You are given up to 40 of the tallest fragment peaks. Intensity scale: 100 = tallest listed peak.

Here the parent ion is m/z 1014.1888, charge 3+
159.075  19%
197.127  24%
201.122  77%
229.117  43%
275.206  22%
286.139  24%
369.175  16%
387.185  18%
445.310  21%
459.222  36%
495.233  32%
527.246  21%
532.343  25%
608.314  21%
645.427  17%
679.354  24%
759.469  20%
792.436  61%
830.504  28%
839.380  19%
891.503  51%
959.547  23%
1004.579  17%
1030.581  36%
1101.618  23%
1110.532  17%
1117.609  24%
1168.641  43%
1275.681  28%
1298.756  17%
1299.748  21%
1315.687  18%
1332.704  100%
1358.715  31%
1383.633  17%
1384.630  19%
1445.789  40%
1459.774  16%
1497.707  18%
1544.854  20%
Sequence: DLGTSAC(+57.02)PPYHLALVIGGTSAEANLSAVKK
Estimated confidence: very strong
Calculated mass: 3039.5699 Da
Explained intensity: 69%
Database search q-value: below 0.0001
Order not shown by the fragments: D1-L2, S5-C7, P8-A13, G18-T19, A27-V28
Identified fragments:
159.075,GT internal
201.122,a(2)
229.117,b(2)
275.206,y(2)
286.139,b(3)
369.175,b(4)-H2O
387.185,b(4)
445.310,y(4)
495.233,PPYH internal
527.246,b(6)-H2O
532.343,y(5)
608.314,PPYHL internal
645.427,y(6)
679.354,PPYHLA internal
759.469,y(7)
830.504,y(8)
959.547,y(9)
1030.581,y(10)
1117.609,y(11)
1168.641,y(23)++
1275.681,y(13)
1315.687,y(14)-NH3
1332.704,y(14)
1383.633,b(13)
1384.630,b(13) isotope
1445.789,y(15)
1544.854,y(16)

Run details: Taxon: Flavobacterium johnsoniae UW101. The sample: strain: UW101; material: soluble fraction; extract: SDS-PAGE gel bands, trypsin digest. The protease here was trypsin. Source instrument: Orbitrap Fusion Lumos.